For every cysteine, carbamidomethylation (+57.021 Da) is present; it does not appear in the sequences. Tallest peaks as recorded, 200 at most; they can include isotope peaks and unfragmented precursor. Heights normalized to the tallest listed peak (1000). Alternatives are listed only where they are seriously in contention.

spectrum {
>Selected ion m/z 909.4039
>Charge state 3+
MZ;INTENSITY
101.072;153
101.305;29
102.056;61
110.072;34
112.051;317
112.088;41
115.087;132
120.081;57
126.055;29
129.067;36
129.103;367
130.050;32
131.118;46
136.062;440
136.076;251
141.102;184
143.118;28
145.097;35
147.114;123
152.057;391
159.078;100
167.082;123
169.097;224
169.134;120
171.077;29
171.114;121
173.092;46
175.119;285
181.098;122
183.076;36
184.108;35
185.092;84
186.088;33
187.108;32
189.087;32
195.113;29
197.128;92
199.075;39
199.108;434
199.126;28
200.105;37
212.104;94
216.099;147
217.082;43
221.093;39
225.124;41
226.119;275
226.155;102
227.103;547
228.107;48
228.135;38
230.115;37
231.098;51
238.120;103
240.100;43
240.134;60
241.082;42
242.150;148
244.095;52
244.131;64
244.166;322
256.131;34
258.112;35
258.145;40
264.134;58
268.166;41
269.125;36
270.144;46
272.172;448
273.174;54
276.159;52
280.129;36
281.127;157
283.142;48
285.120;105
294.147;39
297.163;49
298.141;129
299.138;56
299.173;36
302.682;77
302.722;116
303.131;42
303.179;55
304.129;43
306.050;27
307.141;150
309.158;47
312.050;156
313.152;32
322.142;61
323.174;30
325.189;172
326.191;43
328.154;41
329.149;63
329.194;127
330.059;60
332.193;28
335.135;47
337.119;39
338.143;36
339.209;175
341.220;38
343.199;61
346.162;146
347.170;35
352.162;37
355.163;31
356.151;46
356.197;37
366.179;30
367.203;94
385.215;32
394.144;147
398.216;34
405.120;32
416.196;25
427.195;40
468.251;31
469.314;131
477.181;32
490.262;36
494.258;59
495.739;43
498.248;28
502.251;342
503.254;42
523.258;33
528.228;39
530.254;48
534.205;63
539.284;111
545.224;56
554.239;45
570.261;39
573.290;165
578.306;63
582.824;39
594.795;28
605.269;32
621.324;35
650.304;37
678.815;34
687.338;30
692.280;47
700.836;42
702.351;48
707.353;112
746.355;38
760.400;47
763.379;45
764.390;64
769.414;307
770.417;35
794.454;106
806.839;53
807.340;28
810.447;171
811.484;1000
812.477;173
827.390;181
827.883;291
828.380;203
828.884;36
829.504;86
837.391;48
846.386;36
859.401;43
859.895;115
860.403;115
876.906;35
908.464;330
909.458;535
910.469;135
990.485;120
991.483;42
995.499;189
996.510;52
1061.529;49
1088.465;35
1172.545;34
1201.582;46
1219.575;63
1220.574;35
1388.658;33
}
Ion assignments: 147.114 is y1, 276.159 is y2, 502.251 is y4, 573.290 is y5, 769.414 is y7, 385.215 is y7^2, 995.499 is y9, 498.248 is y9^2, 169.097 is b2, 539.284 is b5, 764.390 is b7, 990.485 is b9, 1061.529 is b10, 129.103 is y1-H2O, 258.145 is y2-H2O, 141.102 is a2, 101.072 is immonium Q, 102.056 is immonium E, 503.254 is y4+i, 770.417 is y7+i, 991.483 is b9+i, 996.510 is y9+i
Top candidate: APLQEPQPEAPS[Phospho]AS[Phospho]PAPEPVAPEEK (0.90)
PTMs: phosphorylation on S12 and phosphorylation on S14
Formula: C113H178N28O46P2
Calculated monoisotopic mass: 2725.1925 Da
Share of listed intensity explained: 15%
Backbone bonds with an ion: 11 of 24
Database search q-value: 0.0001
From protein: SAP domain-containing protein (NCU07731, Q7S8Q9)
Observed mass: 2725.190 Da
Order taken from the database: A1-P2, L3-E5, P6-Q7, P8-E9, P11-A16, P17-E18, P19-V20, P22-E23

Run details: Species sampled: Neurospora crassa. Protease: trypsin. Instrument of acquisition: Q Exactive.